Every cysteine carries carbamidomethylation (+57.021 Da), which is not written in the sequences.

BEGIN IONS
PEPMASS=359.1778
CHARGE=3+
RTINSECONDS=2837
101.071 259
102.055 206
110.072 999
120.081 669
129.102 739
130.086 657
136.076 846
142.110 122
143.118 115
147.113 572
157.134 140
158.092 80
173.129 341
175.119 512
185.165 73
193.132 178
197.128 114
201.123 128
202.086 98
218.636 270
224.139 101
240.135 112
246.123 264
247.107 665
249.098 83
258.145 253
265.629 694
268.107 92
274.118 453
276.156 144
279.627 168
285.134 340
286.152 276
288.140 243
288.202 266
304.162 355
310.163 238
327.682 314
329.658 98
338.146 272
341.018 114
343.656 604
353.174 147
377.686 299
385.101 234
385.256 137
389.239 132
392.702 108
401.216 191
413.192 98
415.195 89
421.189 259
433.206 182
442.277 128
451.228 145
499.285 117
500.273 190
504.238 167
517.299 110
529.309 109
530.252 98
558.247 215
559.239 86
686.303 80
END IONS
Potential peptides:
  [Gln->pyro-Glu]-QYFHQLEK	very strong, 99%
PTMs: cyclisation to pyroglutamate on the N-terminus | Chemical formula: C51H70N12O14 | Bonds covered: 6 of 7 | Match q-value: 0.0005 | Source protein: Leucine-rich PPR motif-containing protein, mitochondrial (LRPPRC, P42704) | Order not fixed by the main ion series: Q1-Y2
Interpreted peaks: 101.071 (Q immonium) | 102.055 (E immonium) | 110.072 (H immonium) | 120.081 (F immonium) | 129.102 (y1-H2O) | 130.086 (y1-NH3) | 136.076 (Y immonium) | 147.113 (y1) | 247.107 (a2) | 258.145 (y2-H2O) | 276.156 (y2) | 327.682 (y5 2+) | 353.174 (prec-H2O 3+) | 389.239 (y3) | 392.702 (y6-NH3 2+) | 401.216 (y6 2+) | 413.192 (int(FHQ)) | 499.285 (y4-H2O) | 500.273 (y4-NH3) | 517.299 (y4)

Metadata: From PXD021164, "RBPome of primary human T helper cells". The sample material stems from Homo sapiens. Conditions of this sample: material: CD4+ T helper cells (TH0 culture); treatment: UV crosslinking; extract: oligo-dT RNA interactome capture eluate, RNase treated. Proteolysis was carried out with trypsin. Mass spectrometer: Q Exactive HF. Fragmentation method: HCD.